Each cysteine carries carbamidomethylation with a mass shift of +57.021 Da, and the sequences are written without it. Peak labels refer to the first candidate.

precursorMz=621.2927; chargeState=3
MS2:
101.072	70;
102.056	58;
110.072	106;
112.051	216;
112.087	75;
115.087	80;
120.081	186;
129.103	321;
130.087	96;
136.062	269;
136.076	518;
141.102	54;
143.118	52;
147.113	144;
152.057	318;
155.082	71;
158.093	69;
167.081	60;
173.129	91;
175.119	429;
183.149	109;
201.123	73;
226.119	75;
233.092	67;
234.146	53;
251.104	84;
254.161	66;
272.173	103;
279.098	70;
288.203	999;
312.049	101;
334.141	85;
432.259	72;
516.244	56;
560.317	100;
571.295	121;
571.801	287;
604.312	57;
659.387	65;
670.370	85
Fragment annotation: no assignments
Candidates: unassigned

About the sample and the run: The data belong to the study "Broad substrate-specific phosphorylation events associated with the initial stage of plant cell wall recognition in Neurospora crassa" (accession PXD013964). The biological source of the sample is Neurospora crassa. The sample: strain: FGSC 2489; genotype: wild type; medium: Vogel's salts, pre-grown on 2% sucrose; treatment: D-xylose; dose: 2 mM; time: 2 minute; extract: IMAC phosphopeptide enrichment. Mass spectrometer: Q Exactive.